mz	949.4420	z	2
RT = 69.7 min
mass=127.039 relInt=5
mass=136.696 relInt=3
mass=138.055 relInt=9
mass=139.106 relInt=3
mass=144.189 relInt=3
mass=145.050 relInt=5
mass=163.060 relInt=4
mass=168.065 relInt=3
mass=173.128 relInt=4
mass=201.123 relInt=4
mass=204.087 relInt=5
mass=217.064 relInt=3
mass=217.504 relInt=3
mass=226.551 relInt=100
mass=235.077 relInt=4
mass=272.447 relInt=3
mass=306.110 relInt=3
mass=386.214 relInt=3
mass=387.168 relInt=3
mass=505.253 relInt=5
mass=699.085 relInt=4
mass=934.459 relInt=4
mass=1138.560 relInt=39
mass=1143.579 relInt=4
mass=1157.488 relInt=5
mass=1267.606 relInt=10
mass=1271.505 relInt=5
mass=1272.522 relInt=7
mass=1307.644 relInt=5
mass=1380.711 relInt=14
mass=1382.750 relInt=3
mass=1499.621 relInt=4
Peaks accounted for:
  505.25 y4
  1157.49 y9
  1271.51 y10
  1499.62 y12
Call: LTIAEVNC[+57.0215]EAYEGLC[+57.0215]R 0.90
Mods: carbamidomethylation on C8 and carbamidomethylation on C15
Formula: C79H128N22O28S2
Theoretical neutral mass: 1896.8710 Da
Precursor mass error: -0.8 ppm
Explained intensity: 7%
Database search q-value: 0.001
Protein match: Thioredoxin domain-containing protein (FOMPIDRAFT_1033082, S8F888)
Location: 242-257
Observed mass: 1896.869 Da
Order not fixed by the main ion series: L1-A4, E5-V6, C8-E12, G13-R16

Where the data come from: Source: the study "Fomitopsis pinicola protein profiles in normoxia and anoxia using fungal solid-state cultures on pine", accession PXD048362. Material from Fomitopsis pinicola was analysed. Protease used: trypsin. MS instrument: Orbitrap Exploris 480.